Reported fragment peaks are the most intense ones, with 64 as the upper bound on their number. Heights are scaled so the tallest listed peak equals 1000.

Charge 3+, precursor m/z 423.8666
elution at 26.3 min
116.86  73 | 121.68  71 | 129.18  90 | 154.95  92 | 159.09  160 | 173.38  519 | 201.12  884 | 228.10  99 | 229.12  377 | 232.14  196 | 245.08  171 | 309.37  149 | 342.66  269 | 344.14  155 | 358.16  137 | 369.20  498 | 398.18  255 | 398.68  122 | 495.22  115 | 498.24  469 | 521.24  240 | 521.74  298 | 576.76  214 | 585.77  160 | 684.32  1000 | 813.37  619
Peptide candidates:
* VEDLEWEHGR | 99%
Chemical formula: C55H80N16O19
Calculated monoisotopic mass: 1268.5786 Da
Matched intensity: 80%
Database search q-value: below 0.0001
Precursor neutral mass: 1268.578 Da
Termini: one end was not made by the enzyme
Assigned peaks:
116.86  73 <?> | 121.68  71 <?> | 129.18  90 <?> | 154.95  92 <?> | 159.09  160 <imm(W)> | 173.38  519 <?> | 201.12  884 <a2> | 228.10  99 <?> | 229.12  377 <b2> | 232.14  196 <y2> | 245.08  171 <internal ED> | 309.37  149 <?> | 342.66  269 <y5++> | 344.14  155 <b3> | 358.16  137 <internal EDL> | 369.20  498 <y3> | 398.18  255 <y6-H2O++> | 398.68  122 <y6-NH3++> | 495.22  115 <?> | 498.24  469 <y4> | 521.24  240 <y8++> | 521.74  298 <?> | 576.76  214 <y9-H2O++> | 585.77  160 <y9++> | 684.32  1000 <y5> | 813.37  619 <y6>

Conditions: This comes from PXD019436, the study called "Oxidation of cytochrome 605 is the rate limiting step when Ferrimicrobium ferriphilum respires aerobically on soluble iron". Sampled organism(s): Ferrimicrobium acidiphilum DSM 19497. Sample conditions: strain: DSM 19497; material: cells. The enzyme used for digestion was trypsin. Fragmentation by HCD; spectra measured on Orbitrap Fusion.